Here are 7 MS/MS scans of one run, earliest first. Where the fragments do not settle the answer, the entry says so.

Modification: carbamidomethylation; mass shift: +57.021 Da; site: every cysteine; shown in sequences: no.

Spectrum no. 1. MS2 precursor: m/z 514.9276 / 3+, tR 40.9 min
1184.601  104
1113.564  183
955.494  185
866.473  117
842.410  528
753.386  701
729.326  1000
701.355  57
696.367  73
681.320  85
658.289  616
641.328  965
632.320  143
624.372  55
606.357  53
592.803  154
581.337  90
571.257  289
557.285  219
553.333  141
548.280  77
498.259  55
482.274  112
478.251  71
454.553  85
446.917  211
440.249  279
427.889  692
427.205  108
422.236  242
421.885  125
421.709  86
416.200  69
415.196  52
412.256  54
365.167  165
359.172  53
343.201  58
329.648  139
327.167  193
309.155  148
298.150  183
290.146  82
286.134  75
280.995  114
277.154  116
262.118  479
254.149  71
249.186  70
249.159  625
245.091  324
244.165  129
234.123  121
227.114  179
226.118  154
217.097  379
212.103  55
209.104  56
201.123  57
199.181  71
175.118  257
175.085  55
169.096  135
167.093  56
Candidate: FNPAGTLIASGSHDR (confidence 0.99)
PTMs: none; Explained intensity: 64%; Stretches of unproven order: F1-N2, G5-T6, G11-S12
Assignments: 169.10 [internal PA], 175.12 [y1+], 212.10 [internal NP], 226.12 [internal PAG], 234.12 [a2+], 245.09 [b2-NH3+], 262.12 [b2+], 286.13 [y5++], 290.15 [y2+], 327.17 [internal PAGT], 329.65 [y6++], 359.17 [b3+], 365.17 [y7++], 421.71 [y8++], 427.21 [y3+], 427.89 [y13+++], 440.25 [internal PAGTL], 478.25 [y9++], 548.28 [y11-H2O++], 553.33 [internal PAGTLI], 557.29 [y11++], 571.26 [y5+], 592.80 [y12++], 632.32 [y13-H2O++], 641.33 [y13++], 658.29 [y6+], 701.36 [b7+], 729.33 [y7+], 842.41 [y8+], 955.49 [y9+], 1113.56 [y11+], 1184.60 [y12+]

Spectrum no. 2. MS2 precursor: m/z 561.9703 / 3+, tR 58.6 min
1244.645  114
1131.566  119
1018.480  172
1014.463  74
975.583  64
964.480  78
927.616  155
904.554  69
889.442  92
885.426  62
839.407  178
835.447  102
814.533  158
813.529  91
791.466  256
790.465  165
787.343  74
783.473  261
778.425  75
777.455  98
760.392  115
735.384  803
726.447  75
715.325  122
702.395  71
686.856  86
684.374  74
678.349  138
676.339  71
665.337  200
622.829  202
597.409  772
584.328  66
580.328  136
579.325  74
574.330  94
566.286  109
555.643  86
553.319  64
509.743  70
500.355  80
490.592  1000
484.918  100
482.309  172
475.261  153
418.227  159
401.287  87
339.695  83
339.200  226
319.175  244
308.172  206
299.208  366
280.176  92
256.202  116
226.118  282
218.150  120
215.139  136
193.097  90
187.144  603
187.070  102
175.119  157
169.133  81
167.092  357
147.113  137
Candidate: TIPQLLEEGEVGKDR (confidence 0.99)
PTMs: none; Explained intensity: 41%; Stretches of unproven order: T1-I2, G9-E10, G12-D14
Assignments: 175.12 [y1+], 187.14 [a2+], 215.14 [b2+], 339.20 [internal IPQ], 475.26 [y4+], 490.59 [y13+++], 509.74 [y9++], 566.29 [y10++], 574.33 [y5+], 622.83 [y11++], 678.35 [y12-NH3++], 686.86 [y12++], 735.38 [y13++], 760.39 [y7+], 777.46 [b7-H2O+], 889.44 [y8+], 1018.48 [y9+], 1131.57 [y10+], 1244.65 [y11+]

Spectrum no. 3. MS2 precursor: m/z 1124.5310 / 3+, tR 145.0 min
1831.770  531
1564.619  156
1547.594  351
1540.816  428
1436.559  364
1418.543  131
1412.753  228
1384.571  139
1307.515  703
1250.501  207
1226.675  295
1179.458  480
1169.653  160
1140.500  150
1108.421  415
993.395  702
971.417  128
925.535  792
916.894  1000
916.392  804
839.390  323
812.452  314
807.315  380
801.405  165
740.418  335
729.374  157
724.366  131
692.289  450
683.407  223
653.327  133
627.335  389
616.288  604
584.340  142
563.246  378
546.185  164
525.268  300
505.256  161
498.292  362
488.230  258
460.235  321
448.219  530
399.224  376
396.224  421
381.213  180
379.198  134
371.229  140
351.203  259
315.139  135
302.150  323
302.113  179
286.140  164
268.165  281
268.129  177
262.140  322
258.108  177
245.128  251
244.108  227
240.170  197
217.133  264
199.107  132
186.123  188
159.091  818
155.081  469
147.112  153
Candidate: GKPTSLVELPFGWQPGIQEGAADWDEDWDK (confidence 0.99)
PTMs: none; Explained intensity: 85%; Stretches of unproven order: G1-K2, P3-L6, P10-F11, P15-I17
Assignments: 147.11 [y1+], 155.08 [internal PG], 159.09 [immonium W], 186.12 [b2+], 199.11 [internal PT], 217.13 [internal PF-CO], 244.11 [internal GW], 245.13 [internal PF], 258.11 [internal QE], 262.14 [y2+], 268.13 [internal PTS-H2O], 268.17 [internal PGI], 286.14 [internal PTS], 302.11 [internal DW], 302.15 [internal PFG], 396.22 [internal QPGI], 399.22 [internal PTSL], 448.22 [y3+], 488.23 [internal PFGW], 498.29 [internal PTSLV], 525.27 [internal PGIQE], 546.19 [internal DWDE], 563.25 [y4+], 584.34 [b6+], 616.29 [internal PFGWQ], 627.34 [internal PTSLVE], 683.41 [b7+], 692.29 [y5+], 807.32 [y6+], 812.45 [b8+], 916.39 [y16++], 916.89 [y16++ isotope], 925.54 [b9+], 971.42 [y17-H2O++], 993.40 [y7+], 1108.42 [y8+], 1169.65 [b11+], 1179.46 [y9+], 1226.68 [b12+], 1250.50 [y10+], 1307.52 [y11+], 1412.75 [b13+], 1418.54 [y12-H2O+], 1436.56 [y12+], 1540.82 [b14+], 1547.59 [y13-NH3+], 1564.62 [y13+], 1831.77 [y16+]

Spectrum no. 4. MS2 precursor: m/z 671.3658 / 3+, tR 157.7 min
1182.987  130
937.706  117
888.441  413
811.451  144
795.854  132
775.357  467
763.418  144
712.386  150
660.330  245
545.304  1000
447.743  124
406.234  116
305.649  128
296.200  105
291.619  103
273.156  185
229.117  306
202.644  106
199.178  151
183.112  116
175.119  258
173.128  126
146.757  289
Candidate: VELEQLVISILDDPSVSR (confidence 0.90)
PTMs: none; Explained intensity: 63%; Stretches of unproven order: V1-E2, L3-L6, I8-I10, P14-S17
Assignments: 175.12 [y1+], 229.12 [b2+], 273.16 [y5++], 545.30 [y5+], 660.33 [y6+], 712.39 [b6+], 775.36 [y7+], 811.45 [b7+], 888.44 [y8+]

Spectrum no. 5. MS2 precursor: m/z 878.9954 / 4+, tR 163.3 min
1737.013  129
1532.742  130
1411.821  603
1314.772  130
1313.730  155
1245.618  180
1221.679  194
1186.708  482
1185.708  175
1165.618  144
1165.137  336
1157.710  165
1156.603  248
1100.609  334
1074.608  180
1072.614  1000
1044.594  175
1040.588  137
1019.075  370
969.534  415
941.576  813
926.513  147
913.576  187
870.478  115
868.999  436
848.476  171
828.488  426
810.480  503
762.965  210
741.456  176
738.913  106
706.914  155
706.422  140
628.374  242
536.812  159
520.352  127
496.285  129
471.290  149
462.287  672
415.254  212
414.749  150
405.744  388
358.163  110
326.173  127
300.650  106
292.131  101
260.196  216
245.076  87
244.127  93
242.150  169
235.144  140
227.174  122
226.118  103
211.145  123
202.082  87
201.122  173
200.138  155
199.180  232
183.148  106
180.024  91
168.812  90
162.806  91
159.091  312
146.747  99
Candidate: RISGTLLSLMIQYVSNPDLPQPLKNVDFILK (confidence 0.99)
PTMs: none; Explained intensity: 72%; Stretches of unproven order: R1-L6, S15-N16, P17-D18, P22-K24, N25-D27, F28-I29, L30-K31
Assignments: 183.15 [internal LP-CO], 199.18 [internal LL-CO], 201.12 [internal IS], 202.08 [internal SN], 211.15 [internal LP], 226.12 [internal PQ], 227.17 [internal LL], 242.15 [internal IQ], 260.20 [y2+], 405.74 [b8-H2O++], 414.75 [b8++], 415.25 [internal TLLS], 462.29 [b9-H2O++], 471.29 [b9++], 520.35 [y4+], 536.81 [b10++], 628.37 [b6+], 706.42 [y12++], 738.91 [b13++], 741.46 [b7+], 762.97 [y13++], 810.48 [b8-H2O+], 828.49 [b8+], 848.48 [y7+], 869.00 [y15++], 913.58 [a9+], 941.58 [b9+], 969.53 [y17++], 1019.08 [y18++], 1072.61 [b10+], 1100.61 [y19++], 1157.71 [a11+], 1185.71 [b11+], 1186.71 [y10+], 1314.77 [y11+], 1411.82 [y12+], 1737.01 [y15+]

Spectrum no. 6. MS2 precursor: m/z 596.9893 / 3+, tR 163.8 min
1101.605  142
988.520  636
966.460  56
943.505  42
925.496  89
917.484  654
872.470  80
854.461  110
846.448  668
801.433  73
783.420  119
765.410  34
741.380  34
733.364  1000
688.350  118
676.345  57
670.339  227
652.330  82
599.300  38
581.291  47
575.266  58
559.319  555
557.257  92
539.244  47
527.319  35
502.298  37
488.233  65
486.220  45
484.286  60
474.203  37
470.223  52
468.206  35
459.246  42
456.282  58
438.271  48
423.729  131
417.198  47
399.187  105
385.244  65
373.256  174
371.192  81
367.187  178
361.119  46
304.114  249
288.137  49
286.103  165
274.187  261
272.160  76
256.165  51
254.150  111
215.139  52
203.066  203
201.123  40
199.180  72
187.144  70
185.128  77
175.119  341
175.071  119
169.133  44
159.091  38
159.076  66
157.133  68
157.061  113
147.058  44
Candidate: AEEAGFKAIALTVDTPR (confidence 0.25)
Assignments: 175.12 [y1+], 367.19 [b7++], 459.25 [b9++], 484.29 [y9-H2O++], 670.34 [y6-H2O+], 688.35 [y6+], 733.36 [b7+], 801.43 [y7+], 854.46 [y8-H2O+], 872.47 [y8+], 917.48 [b9+], 988.52 [b10+], 1101.61 [b11+]

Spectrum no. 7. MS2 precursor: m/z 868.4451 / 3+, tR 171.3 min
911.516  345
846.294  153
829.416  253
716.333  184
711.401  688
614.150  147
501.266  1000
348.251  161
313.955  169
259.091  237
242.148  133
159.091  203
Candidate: GTFLNLNLQASVSQELSQISGPDGK (confidence 0.60)
Assignments: 501.27 [y10++]

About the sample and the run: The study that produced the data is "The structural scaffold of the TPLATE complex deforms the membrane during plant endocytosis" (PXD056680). This one is from Arabidopsis thaliana. The sample was digested using trypsin.